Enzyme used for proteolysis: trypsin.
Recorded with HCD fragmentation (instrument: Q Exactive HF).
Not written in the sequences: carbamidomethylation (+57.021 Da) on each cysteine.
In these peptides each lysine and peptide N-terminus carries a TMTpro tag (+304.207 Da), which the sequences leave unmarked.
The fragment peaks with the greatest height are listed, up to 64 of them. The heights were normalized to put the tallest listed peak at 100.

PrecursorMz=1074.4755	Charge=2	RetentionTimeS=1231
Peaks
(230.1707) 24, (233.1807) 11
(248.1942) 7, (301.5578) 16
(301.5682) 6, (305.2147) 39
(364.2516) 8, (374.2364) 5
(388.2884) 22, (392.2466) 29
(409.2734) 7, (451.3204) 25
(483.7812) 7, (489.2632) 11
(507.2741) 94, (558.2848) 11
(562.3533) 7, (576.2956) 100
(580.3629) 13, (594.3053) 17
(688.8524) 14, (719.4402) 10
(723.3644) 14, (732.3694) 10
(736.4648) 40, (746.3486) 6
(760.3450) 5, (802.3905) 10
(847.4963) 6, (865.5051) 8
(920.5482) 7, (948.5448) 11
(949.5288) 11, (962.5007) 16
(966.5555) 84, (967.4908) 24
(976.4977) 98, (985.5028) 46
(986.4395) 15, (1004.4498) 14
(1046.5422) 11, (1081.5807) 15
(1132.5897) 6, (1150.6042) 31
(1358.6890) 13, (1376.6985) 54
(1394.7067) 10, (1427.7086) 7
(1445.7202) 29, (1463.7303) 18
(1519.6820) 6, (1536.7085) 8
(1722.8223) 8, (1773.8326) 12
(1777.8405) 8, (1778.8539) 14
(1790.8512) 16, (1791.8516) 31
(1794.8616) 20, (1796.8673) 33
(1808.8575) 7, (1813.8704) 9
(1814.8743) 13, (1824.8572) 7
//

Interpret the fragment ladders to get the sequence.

The precursor at m/z 1074.4755 with charge 2+ has a neutral mass of 2146.936 Da.

From the C-terminus, the y series, with water plus one proton (19.018) as its origin:
y1 451.3204: +432.3026 = K(+304.21)
y2 580.3629: +129.0425 = E
y3 736.4648: +156.1019 = R
y4 865.5051: +129.0403 = E
y5 966.5555: +101.0504 = T
y6 1081.5807: +115.0252 = D
Step from the last y ion to MH+: 1066.36 = a stretch that the mass alone does not identify

The b ions, taken from the N-terminus, build up from a proton (1.007):
b1 392.2466: +391.2393 = S with the terminal +304.21
b2 507.2741: +115.0275 = D

Joining the ladders at b 507.2741 and y 1081.5807: 560.10 = a stretch that the mass alone does not identify

The steps fix SD(560.10 Da)DTEREK, where a mass stands for residues that they leave open.

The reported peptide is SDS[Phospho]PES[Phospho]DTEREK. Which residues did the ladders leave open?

The gap of 560.10 is S[Phospho]PES[Phospho], calculated 560.092.
Peptide mass: 2146.932 Da (calculated).

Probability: 98%
Explained peaks:
305.2147 → tag ion
364.2516 → a1
392.2466 → b1
451.3204 → y1
489.2632 → b2-H2O
507.2741 → b2
562.3533 → y2-H2O
576.2956 → b3-H3PO4
580.3629 → y2
688.8524 → y9-H3PO4²⁺
719.4402 → y3-NH3
736.4648 → y3
802.3905 → b5-H3PO4
847.4963 → y4-H2O
865.5051 → y4
948.5448 → y5-H2O
949.5288 → y5-NH3
966.5555 → y5
1081.5807 → y6
1150.6042 → y7-H3PO4
1376.6985 → y9-H3PO4